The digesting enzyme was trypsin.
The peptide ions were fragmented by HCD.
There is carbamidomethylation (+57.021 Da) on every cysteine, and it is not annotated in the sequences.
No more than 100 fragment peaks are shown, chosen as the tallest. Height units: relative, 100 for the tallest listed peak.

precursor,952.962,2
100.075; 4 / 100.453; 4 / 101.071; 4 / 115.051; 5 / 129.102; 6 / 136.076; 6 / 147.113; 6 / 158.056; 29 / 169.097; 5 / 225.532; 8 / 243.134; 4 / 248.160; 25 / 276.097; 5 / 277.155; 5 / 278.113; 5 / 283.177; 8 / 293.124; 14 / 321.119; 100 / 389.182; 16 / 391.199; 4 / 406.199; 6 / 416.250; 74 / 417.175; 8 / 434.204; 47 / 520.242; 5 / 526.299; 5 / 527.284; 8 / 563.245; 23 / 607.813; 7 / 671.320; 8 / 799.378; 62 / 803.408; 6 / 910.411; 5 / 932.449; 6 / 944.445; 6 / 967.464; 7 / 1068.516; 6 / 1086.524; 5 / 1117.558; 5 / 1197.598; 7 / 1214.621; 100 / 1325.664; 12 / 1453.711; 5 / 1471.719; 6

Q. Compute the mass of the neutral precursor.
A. Subtract 1.00728 from the m/z and multiply the result by 2: 1903.909 Da.

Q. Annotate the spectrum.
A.
* 101.071 = Imm-Q
* 129.102 = y1-H2O
* 136.076 = Imm-Y
* 147.113 = y1
* 158.056 = b1
* 169.097 = internal PA
* 243.134 = internal LE
* 248.160 = y2
* 277.155 = internal YL
* 283.177 = internal PGK
* 293.124 = a2
* 321.119 = b2
* 406.199 = internal YLE
* 416.250 = y4
* 417.175 = b3-NH3
* 434.204 = b3
* 526.299 = y5-H2O
* 527.284 = y5-NH3
* 563.245 = b4
* 607.813 = y11(2+)
* 671.320 = internal PGKECV
* 803.408 = y7
* 932.449 = y8
* 944.445 = parent-NH3(2+)
* 1117.558 = y10
* 1197.598 = y11-NH3
* 1214.621 = y11
* 1453.711 = y13-H2O
* 1471.719 = y13

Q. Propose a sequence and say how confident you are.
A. (+43.01)-NYLEQPGKECVQPATK
Probability correct: 90%
Alternatives: n/a

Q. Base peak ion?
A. For m/z 1214.621, the assignment is y11: the last 11 residues (PGKECVQPATK), charge 1+.